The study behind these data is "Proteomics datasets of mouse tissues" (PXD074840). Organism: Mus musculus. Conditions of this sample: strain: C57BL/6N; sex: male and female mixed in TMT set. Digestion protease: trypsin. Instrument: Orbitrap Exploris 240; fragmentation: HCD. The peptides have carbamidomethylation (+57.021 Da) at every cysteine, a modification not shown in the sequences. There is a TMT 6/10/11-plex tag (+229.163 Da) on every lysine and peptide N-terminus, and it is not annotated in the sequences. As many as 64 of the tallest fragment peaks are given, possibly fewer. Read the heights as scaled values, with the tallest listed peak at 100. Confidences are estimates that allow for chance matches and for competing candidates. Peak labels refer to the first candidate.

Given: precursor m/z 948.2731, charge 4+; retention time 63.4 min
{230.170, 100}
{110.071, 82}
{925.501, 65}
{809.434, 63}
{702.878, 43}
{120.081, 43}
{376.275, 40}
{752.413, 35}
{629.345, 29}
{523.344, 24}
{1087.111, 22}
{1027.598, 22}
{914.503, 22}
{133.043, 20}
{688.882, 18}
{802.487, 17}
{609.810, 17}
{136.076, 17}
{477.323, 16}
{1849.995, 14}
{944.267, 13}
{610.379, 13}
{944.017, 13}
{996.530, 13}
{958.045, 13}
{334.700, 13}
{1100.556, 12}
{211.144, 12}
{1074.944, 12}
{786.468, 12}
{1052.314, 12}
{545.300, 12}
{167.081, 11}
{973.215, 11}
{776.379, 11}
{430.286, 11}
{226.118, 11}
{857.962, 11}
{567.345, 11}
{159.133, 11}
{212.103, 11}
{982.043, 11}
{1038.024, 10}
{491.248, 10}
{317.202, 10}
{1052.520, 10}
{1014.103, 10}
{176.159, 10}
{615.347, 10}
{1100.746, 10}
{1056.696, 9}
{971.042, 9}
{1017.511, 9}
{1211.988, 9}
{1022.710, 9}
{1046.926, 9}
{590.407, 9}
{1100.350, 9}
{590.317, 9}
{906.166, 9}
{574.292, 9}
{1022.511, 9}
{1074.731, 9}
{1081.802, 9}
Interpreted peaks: 120.081: F immonium, 226.118: int. GPA, 230.170: intact tag, 317.202: a1, 376.275: y1, 523.344: y2, 545.300: b6^2, 629.345: b8^2, 702.878: b9^2, 752.413: b10^2, 809.434: b11^2, 857.962: b12^2, 914.503: b13^2, 925.501: y11^2, 944.017: parent-NH3^4, 944.267: parent-NH3^4+i, 971.042: b14^2, 982.043: y12^2, 1087.111: y14^2, 1849.995: y11
Sequence: DSENKGPAFVNPLIPENKEEEELFK
Match confidence: 90%
Monoisotopic mass: 3789.0648 Da; Mass error: -0.4 ppm; Explained intensity: 50%; Backbone bonds with an ion: 10 of 24